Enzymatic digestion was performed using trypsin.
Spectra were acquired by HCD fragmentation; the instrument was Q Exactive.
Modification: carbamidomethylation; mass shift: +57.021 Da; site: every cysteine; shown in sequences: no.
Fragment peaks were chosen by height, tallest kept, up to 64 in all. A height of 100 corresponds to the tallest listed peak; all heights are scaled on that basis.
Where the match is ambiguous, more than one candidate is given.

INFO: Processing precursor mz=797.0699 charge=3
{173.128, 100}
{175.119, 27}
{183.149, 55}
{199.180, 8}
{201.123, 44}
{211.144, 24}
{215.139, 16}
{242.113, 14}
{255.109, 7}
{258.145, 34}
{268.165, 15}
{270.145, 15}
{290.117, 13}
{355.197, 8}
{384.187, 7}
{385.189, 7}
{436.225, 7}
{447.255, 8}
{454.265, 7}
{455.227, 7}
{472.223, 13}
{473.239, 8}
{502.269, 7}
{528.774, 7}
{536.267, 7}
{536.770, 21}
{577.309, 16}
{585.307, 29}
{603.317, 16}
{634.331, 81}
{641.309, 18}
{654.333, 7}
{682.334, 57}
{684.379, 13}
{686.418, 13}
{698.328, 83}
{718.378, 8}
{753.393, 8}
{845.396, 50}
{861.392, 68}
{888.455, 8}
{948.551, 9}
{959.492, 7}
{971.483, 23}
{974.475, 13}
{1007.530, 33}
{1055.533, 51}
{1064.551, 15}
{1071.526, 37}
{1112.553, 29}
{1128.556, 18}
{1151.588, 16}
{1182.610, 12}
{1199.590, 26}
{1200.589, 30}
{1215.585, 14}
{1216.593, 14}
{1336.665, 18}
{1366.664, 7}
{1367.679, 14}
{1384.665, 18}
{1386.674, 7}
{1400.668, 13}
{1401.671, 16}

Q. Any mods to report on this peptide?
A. Reportable modification: yes; oxidation on M23.

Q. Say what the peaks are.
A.
y1 +R	175.119
y5	641.309
y6 +G	698.328
y7 +Y	861.392
y8 +L	974.475
y9 +P	1071.526
y9^2+	536.267
y10 +G	1128.556
y11 +S	1215.585
y14 +GGA	1400.668
b2 +TV	201.123
b3 +G	258.145
b6 +MTL	603.317
y5-CH4SO	577.309
y6-CH4SO	634.331
y9-CH4SO	1007.530
y10-CH4SO	1064.551
y11-CH4SO	1151.588
y14-CH4SO	1336.665
b5-H2O	472.223
b6-H2O	585.307
b7-H2O	684.379
a2	173.128
internal SGP	242.113
internal GPL	268.165
internal GMT	290.117
internal SGPL	355.197
y11 isotope	1216.593
y14 isotope	1401.671

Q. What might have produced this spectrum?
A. TVGMTLVSTVGGASGPLYGTAFM[Oxidation]R - 0.99

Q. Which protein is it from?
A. phosphoenolpyruvate--glycerone phosphotransferase (dhaL, F4LVR9, Tepidanaerobacter acetatoxydans), residues 67 to 90.